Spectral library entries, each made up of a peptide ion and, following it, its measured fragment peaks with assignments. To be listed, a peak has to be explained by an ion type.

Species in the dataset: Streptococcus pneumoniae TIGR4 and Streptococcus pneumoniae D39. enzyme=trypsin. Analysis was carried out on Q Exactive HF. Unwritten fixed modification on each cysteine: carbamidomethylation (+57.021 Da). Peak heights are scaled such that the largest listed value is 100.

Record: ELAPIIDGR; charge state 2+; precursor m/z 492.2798
(70.066 44) imm. P
(86.097 22) imm. L/I
(102.056 6) a1
(112.087 2) imm. R-NH3
(158.093 4) y1-NH3
(169.097 6) AP internal
(175.118 7) y1
(183.149 68) PI-CO internal
(211.144 28) PI internal
(215.140 90) a2
(225.123 15) b2-H2O
(232.140 100) y2
(243.133 38) b2
(282.183 3) LAP internal
(296.162 4) b3-H2O
(330.143 4) y3-NH3
(335.697 44) y6++
(347.167 20) y3
(393.210 2) b4-H2O
(439.256 5) PIID internal
(443.227 4) y4-NH3
(460.251 67) y4
(573.335 28) y5
(653.365 2) y6-NH3
(670.387 53) y6
(741.425 13) y7
ID confidence: high

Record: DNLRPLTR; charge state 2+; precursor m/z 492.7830
(74.061 16) imm. T
(86.097 35) imm. L/I
(88.040 20) a1
(112.088 15) imm. R-NH3
(158.092 15) y1-NH3
(175.119 75) y1
(213.051 9) b2-NH3
(230.077 50) b2
(259.139 9) y2-NH3
(343.163 8) b3
(426.754 18) y7-NH3++
(435.269 100) y7++
(469.281 7) y4-NH3
(483.775 10) prec-H2O++
(484.273 24) prec-NH3++
(486.303 100) y4
(499.259 18) b4
(625.372 11) y5-NH3
ID confidence: high

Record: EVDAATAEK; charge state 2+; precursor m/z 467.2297
(72.081 27) imm. V
(88.040 10) imm. D
(102.055 14) a1
(129.102 19) y1-H2O
(130.087 13) y1-NH3
(147.113 28) y1
(155.081 14) AT-H2O internal
(159.076 27) DA-CO internal
(173.092 15) AT internal
(187.071 18) DA internal
(201.120 100) a2
(211.109 44) b2-H2O
(258.145 22) y2-H2O
(276.160 19) y2
(326.136 43) b3-H2O
(347.194 36) y3
(397.168 13) b4-H2O
(448.242 36) y4
(519.278 37) y5
(590.310 15) y6
(705.329 21) y7
ID confidence: high

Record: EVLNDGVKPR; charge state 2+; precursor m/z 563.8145
(84.081 23) imm. K-NH3
(102.055 10) a1
(175.118 23) y1
(201.123 100) a2
(211.107 17) b2-H2O
(226.154 18) KP internal
(228.134 10) LN internal
(229.117 35) b2
(272.172 45) y2
(278.682 8) y5++
(393.214 15) y7++
(400.272 25) y3
(449.758 27) y8++
(554.807 10) prec-H2O++
(555.298 10) prec-NH3++
(556.356 65) y5
(671.384 25) y6
(785.435 31) y7
(855.455 26) b8
(898.516 24) y8
ID confidence: high